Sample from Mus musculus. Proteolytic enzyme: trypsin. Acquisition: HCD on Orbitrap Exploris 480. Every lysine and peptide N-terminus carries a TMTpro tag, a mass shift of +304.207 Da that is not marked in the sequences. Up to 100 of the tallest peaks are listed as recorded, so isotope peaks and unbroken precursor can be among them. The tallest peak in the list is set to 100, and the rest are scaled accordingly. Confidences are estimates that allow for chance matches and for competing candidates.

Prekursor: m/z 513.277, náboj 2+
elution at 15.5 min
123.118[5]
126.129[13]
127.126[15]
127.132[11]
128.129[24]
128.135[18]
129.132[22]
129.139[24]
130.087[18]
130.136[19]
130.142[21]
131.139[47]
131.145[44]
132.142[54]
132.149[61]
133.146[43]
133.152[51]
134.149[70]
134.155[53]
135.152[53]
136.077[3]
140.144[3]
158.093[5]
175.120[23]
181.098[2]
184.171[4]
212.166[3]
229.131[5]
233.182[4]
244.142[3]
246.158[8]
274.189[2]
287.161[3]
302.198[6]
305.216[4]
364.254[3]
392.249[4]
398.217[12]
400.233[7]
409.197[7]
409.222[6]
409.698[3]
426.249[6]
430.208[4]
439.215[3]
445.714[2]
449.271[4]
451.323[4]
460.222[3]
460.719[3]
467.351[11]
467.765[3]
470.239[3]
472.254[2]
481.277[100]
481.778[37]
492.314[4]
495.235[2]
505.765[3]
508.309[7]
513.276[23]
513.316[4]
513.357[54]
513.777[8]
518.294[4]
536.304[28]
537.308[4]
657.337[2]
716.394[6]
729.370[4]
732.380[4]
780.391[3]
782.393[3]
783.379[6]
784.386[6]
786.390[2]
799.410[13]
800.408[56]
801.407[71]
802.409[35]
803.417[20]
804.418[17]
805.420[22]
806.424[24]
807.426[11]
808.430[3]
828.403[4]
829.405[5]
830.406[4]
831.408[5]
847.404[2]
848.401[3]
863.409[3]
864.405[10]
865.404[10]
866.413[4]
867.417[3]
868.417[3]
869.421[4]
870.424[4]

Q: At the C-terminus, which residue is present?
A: R = arginine.

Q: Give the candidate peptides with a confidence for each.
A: SGSPM[Oxidation]AR (confidence 98%)

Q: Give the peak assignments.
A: tag reporter 126.129, tag reporter 127.126, tag reporter 127.132, tag reporter 128.129, tag reporter 128.135, tag reporter 129.132, tag reporter 129.139, tag reporter 130.136, tag reporter 130.142, tag reporter 131.139, tag reporter 131.145, tag reporter 132.142, tag reporter 132.149, tag reporter 133.146, tag reporter 133.152, tag reporter 134.149, tag reporter 134.155, tag reporter 135.152, y1-NH3 158.093, y1 175.120, y2-NH3 229.131, y2 246.158, whole tag 305.216, a1 364.254, b1 392.249, y4-CH4SO 426.249, b2 449.271, prec-CH4SO++ 481.277, prec-CH4SO++ iso1 481.778, a3 508.309, prec++ 513.276, prec++ iso1 513.777, b3-H2O 518.294, b3 536.304, b3 iso1 537.308, b5-CH4SO 716.394, b5 780.391

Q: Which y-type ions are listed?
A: y1 and y2.

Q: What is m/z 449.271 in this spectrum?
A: At m/z 449.271: b2, corresponding to the first 2 residues (SG), charge 1+.